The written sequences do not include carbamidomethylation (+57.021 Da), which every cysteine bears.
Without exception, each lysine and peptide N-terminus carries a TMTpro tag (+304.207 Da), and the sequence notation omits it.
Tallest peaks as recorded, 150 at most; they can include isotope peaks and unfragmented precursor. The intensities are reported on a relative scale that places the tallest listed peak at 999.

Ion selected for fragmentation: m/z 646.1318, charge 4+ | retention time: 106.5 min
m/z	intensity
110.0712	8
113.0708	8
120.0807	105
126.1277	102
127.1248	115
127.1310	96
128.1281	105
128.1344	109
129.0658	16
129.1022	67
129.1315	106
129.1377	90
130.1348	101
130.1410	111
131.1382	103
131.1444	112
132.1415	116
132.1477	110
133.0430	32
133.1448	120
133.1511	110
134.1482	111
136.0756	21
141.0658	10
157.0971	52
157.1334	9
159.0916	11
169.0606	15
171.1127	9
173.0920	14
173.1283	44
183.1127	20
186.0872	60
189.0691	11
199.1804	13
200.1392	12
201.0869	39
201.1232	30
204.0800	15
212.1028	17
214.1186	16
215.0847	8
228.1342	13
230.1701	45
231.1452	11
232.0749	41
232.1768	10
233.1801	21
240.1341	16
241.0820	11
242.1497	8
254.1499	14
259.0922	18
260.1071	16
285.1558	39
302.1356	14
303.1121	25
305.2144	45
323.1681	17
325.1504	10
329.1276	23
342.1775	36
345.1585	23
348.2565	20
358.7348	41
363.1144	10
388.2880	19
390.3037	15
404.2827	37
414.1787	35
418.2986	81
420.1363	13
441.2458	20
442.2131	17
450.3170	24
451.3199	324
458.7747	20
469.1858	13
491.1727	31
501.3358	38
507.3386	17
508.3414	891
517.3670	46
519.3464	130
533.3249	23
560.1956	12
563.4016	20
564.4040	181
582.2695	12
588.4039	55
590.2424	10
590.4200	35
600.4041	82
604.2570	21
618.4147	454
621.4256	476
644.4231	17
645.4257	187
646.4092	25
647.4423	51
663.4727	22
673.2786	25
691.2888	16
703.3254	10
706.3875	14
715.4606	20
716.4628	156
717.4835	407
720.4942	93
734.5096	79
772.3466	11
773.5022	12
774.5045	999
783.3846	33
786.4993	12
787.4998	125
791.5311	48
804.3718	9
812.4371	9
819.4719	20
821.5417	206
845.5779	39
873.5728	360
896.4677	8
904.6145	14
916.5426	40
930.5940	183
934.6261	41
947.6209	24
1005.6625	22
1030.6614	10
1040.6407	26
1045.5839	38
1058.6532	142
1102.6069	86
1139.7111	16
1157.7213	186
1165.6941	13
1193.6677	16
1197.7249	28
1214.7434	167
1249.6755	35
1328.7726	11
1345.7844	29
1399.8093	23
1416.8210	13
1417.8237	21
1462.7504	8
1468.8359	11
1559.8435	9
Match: ITVVGVGQVGMACAISILGK
Confidence: 99%
Chemical formula: C102[13C]14H203N25[15N]4O31S2; From protein: L-lactate dehydrogenase B chain (Ldhb, P42123); Position in protein: 24-43
Fragment ions: 451.3199: y1; 508.3414: y2; 621.4256: y3; 734.5096: y4; 821.5417: y5; 934.6261: y6; 1005.6625: y7; 1165.6941: y8; 418.2986: b1; 519.3464: b2; 618.4147: b3; 717.4835: b4; 774.5045: b5; 873.5728: b6; 930.5940: b7; 1058.6532: b8; 1157.7213: b9; 1214.7434: b10; 1345.7844: b11; 1416.8210: b12; 501.3358: b2-H2O; 600.4041: b3-H2O; 1040.6407: b8-H2O; 1139.7111: b9-H2O; 1197.7249: b10-NH3; 390.3037: a1; 590.4200: a3; 845.5779: a6; 1030.6614: a8; 129.1022: internal-VG-CO; 157.0971: internal-VG; 171.1127: internal-LG; 173.1283: internal-TV-CO; 183.1127: internal-TV-H2O; 186.0872: internal-GQ; 189.0691: internal-GM; 200.1392: internal-QV-CO; 201.1232: internal-TV; 204.0800: internal-AC-CO; 214.1186: internal-GVG; 228.1342: internal-QV; 232.0749: internal-AC; 260.1071: internal-GMA; 285.1558: internal-VGQ; 303.1121: internal-ACA; 342.1775: internal-GVGQ; 345.1585: internal-CAI; 363.1144: internal-MAC; 420.1363: internal-GMAC; 133.0430: immonium C(cam); 305.2144: intact tag; 126.1277: tag reporter; 127.1248: tag reporter; 127.1310: tag reporter; 128.1281: tag reporter; 128.1344: tag reporter; 129.1315: tag reporter; 129.1377: tag reporter; 130.1348: tag reporter; 130.1410: tag reporter; 131.1382: tag reporter; 131.1444: tag reporter; 132.1415: tag reporter; 132.1477: tag reporter; 133.1448: tag reporter; 133.1511: tag reporter; 134.1482: tag reporter; 1417.8237: b12 iso1

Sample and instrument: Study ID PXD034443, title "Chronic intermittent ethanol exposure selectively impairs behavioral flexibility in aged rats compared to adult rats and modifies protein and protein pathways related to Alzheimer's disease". Sample source (organism): Rattus norvegicus. The sample: material: hippocampus; time: young adult (8 weeks old at start); tmt mix: ethanol gavage and water gavage rats; fraction: 5. The peptides come from proteins digested with trypsin. Data acquired on Q Exactive HF.